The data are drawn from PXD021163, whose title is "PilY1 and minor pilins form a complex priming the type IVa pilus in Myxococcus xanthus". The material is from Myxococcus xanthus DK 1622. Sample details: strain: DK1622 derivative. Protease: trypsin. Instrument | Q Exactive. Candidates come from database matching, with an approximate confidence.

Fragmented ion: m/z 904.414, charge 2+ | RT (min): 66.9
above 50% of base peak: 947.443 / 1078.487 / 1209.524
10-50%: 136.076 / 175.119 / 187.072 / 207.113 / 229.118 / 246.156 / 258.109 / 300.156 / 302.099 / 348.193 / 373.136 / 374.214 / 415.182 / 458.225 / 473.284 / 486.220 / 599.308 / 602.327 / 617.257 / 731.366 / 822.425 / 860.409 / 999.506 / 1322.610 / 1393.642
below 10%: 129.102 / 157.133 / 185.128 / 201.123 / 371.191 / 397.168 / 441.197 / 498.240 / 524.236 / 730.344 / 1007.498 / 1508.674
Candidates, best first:
1. LDADALMMSEEEVQAR [0.99]
Formula: C73H122N20O29S2; Calculated mass: 1806.8128 Da; Cleavages seen: 14 of 15; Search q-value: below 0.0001; Protein match: AsmA family protein (MXAN_0182, Q1DFV8); Protein positions: 537-552; Organism: Myxococcus xanthus; Observed mass: 1806.813 Da; Residues whose order the peaks leave open: L1-D2
Peak annotations: [(175.119, "y1"), (246.156, "y2"), (374.214, "y3"), (473.284, "y4"), (602.327, "y5"), (731.366, "y6"), (860.409, "y7"), (947.443, "y8"), (1078.487, "y9"), (1209.524, "y10"), (1322.610, "y11"), (1393.642, "y12"), (1508.674, "y13"), (229.118, "b2"), (300.156, "b3"), (415.182, "b4"), (486.220, "b5"), (599.308, "b6"), (730.344, "b7"), (397.168, "b4-H2O"), (201.123, "a2"), (458.225, "a5"), (157.133, "internal AL-CO"), (185.128, "internal AL"), (187.072, "internal DA"), (258.109, "internal ADA"), (302.099, "internal DAD"), (371.191, "internal ADAL"), (373.136, "internal DADA")]